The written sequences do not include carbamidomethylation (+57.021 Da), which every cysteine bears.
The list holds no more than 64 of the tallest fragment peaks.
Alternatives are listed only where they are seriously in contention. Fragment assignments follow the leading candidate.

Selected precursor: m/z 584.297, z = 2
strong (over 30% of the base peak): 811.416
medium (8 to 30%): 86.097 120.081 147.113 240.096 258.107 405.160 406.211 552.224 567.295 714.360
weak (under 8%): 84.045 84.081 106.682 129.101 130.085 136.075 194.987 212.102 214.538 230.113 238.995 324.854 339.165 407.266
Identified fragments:
y1 147.113
y3 407.266
y4 567.295
y5 714.360
y6 811.416
y6++ 406.211
b2 258.107
y1-H2O 129.101
y1-NH3 130.085
b2-H2O 240.096
b3-H2O 339.165
a2 230.113
internal PFC 405.160
internal PFCF 552.224
imm E-H2O 84.045
imm K-NH3 84.081
imm L/I 86.097
imm F 120.081
Shortlist:
1) QEVPFCFIK - 0.99
Theoretical neutral mass: 1166.5794 Da
Bonds covered: 6 of 8
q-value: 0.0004

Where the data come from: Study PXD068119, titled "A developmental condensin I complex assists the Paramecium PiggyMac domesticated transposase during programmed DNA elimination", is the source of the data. The sample derives from Paramecium tetraurelia. The proteins underwent trypsin digestion. For these measurements the instrument was timsTOF Pro 2.